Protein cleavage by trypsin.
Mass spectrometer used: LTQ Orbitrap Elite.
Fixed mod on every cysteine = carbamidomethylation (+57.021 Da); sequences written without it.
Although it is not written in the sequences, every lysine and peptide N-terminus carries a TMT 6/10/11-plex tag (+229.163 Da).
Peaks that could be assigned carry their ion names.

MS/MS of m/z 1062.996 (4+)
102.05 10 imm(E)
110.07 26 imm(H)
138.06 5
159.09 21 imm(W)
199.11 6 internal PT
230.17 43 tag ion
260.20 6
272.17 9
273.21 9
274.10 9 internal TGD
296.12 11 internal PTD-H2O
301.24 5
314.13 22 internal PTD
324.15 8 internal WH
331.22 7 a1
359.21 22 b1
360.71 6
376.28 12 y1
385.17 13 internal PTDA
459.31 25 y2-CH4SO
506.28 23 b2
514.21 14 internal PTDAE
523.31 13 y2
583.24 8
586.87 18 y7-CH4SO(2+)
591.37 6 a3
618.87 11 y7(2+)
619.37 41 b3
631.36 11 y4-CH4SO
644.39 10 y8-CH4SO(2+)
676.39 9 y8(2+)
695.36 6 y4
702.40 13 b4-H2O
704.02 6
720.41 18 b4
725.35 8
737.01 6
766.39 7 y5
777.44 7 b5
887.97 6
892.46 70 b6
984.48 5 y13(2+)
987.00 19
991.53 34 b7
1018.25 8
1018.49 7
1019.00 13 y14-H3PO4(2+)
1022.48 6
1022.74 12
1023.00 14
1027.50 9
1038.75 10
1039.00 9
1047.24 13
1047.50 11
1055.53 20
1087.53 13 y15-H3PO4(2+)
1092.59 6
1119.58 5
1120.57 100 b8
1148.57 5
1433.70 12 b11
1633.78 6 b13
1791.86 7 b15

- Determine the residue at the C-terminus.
  Lysine (K)

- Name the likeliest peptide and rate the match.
  EFITGDVEPTDAESAWHS[+79.9663]ENEEDDKLAGDM[+15.9949]K
Posterior probability: 0.98

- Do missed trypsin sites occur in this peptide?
  Yes; the enzyme missed 1, after K25.